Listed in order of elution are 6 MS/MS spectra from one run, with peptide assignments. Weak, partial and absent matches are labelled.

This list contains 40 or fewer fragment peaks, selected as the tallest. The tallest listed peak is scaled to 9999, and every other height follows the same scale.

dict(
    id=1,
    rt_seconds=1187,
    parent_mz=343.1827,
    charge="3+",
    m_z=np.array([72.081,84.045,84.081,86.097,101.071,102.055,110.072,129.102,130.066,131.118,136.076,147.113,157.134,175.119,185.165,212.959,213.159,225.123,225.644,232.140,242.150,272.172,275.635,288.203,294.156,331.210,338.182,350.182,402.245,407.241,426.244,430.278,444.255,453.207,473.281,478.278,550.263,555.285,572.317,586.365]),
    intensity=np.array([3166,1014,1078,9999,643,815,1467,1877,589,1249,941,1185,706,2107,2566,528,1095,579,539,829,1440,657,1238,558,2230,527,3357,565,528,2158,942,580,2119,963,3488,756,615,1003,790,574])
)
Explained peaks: 175.119 -> y_1, 338.182 -> y_2, 453.207 -> y_3, 550.263 -> y_4, 275.635 -> y_4^2, 294.156 -> b_2, 407.241 -> b_3, 478.278 -> b_4, 129.102 -> a_1, 86.097 -> immonium L/I, 110.072 -> immonium H, 136.076 -> immonium Y
Top hit: K(+27.99)HLAPDYR [very weak] or (+27.99)-KHLAPDYR [very weak]

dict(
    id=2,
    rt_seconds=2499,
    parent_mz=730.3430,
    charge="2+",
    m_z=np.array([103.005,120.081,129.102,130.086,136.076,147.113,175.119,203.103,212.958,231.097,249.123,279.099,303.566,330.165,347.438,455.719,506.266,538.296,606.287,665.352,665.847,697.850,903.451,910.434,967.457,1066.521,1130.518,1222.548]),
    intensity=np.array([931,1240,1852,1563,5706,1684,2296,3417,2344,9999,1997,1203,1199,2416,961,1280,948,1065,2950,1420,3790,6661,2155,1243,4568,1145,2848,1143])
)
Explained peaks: 147.113 -> y_1, 910.434 -> y_7, 455.719 -> y_7^2, 967.457 -> y_8, 1130.518 -> y_9, 231.097 -> b_2, 330.165 -> b_3, 129.102 -> y_1-18, 130.086 -> y_1-17, 903.451 -> y_8-64, 1066.521 -> y_9-64, 203.103 -> a_2, 279.099 -> N(+0.98)Y internal, 136.076 -> immonium Y
Top hit: TEVYGPM(+15.99)QN(+0.98)YLK [moderate] or TEVYGPM(+15.99)Q(+0.98)NYLK [very weak]

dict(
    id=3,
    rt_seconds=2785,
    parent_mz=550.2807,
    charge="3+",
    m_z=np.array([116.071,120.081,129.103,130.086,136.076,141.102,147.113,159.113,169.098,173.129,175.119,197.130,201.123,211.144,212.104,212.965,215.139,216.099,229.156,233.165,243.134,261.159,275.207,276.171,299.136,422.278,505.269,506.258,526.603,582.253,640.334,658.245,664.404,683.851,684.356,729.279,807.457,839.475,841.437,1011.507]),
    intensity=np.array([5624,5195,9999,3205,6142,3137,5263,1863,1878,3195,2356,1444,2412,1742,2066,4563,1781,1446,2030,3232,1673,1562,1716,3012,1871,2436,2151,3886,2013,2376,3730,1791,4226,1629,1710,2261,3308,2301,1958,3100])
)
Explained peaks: 147.113 -> y_1, 275.207 -> y_2, 422.278 -> y_3, 664.404 -> y_5, 807.457 -> y_6, 640.334 -> y_10^2, 683.851 -> y_11^2, 526.603 -> y_13^3, 169.098 -> b_2, 582.253 -> b_6, 729.279 -> b_7, 129.103 -> y_1-18, 130.086 -> y_1-17, 141.102 -> a_2, 299.136 -> PNS internal, 120.081 -> immonium F, 684.356 -> y_11^2+i
Top hit: APNSPDM(+15.99)LE(+14.02)IEFKK [strong]

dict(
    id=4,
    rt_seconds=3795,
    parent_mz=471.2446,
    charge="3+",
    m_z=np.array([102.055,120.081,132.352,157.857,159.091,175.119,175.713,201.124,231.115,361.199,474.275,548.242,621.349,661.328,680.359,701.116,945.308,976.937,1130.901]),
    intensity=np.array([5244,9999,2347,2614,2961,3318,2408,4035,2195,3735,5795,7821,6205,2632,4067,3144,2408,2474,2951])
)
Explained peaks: 175.119 -> y_1, 361.199 -> y_2, 474.275 -> y_3, 621.349 -> y_4, 548.242 -> b_4, 661.328 -> b_5, 102.055 -> immonium E, 120.081 -> immonium F, 159.091 -> immonium W
Top hit: FRDEIEFIWR as its M+1 isotope [very strong]

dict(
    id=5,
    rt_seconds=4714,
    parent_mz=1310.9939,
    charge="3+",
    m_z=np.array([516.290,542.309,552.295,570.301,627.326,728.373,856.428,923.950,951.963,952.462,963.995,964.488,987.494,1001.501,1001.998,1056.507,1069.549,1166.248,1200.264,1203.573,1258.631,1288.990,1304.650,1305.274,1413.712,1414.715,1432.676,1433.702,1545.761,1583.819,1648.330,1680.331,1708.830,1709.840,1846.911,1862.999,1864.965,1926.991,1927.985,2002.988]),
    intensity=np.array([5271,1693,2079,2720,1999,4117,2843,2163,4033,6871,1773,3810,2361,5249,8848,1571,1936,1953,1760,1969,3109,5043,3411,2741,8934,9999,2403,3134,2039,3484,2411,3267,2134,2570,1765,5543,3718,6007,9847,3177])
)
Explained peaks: 516.290 -> y_4, 728.373 -> y_6, 856.428 -> y_7, 1056.507 -> y_9, 1203.573 -> y_10, 1413.712 -> y_12, 1583.819 -> y_14, 1926.991 -> y_17, 963.995 -> y_17^2, 570.301 -> b_5, 627.326 -> b_6, 1069.549 -> b_11, 1432.676 -> b_14, 1545.761 -> b_15, 1708.830 -> b_16, 951.963 -> b_18^2, 1001.501 -> b_19^2, 1846.911 -> y_34-17^2, 552.295 -> b_5-18, 542.309 -> a_5, 952.462 -> b_18^2+i, 1001.998 -> b_19^2+i, 1414.715 -> y_12+i, 1709.840 -> b_16+i, 1927.985 -> y_17+i
Top hit: AFITHGGTNGIYEAIYHGVPM(+15.99)VGLPLFAEQPDNINR as its M+3 isotope [strong]

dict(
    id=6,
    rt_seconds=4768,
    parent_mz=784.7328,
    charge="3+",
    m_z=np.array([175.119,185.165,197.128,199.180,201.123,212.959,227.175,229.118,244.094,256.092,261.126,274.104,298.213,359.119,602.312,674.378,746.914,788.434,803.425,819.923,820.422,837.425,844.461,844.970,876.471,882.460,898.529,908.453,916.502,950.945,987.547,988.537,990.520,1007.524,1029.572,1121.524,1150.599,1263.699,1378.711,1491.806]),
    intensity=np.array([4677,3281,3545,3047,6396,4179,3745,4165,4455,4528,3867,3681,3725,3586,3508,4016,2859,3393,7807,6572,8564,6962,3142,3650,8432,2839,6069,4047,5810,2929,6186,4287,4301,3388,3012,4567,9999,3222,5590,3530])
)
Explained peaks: 674.378 -> y_5, 803.425 -> y_6, 916.502 -> y_7, 987.547 -> y_8, 1150.599 -> y_9, 1263.699 -> y_10, 1378.711 -> y_11, 1491.806 -> y_12, 819.923 -> y_13^2, 876.471 -> y_14^2, 990.520 -> y_16^2, 844.461 -> y_14-64^2, 244.094 -> GGE internal, 359.119 -> GGED internal, 820.422 -> y_13^2+i, 844.970 -> y_14-64^2+i
Top hit: GAGGEDLIM(+15.99)LDIYAIEELREK as its M+1 isotope [very strong]

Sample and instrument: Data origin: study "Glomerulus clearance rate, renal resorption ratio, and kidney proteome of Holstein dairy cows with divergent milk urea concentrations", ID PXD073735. Taxonomy: Bos taurus. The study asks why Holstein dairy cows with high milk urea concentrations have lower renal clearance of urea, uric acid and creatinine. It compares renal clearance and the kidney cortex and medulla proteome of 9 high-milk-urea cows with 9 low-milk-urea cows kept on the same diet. Recorded for this sample: strain: German Holstein; material: kidney cortex and medulla; medium: total mixed ration, 15% crude protein. For digestion, trypsin was used. The data come from Q Exactive HF.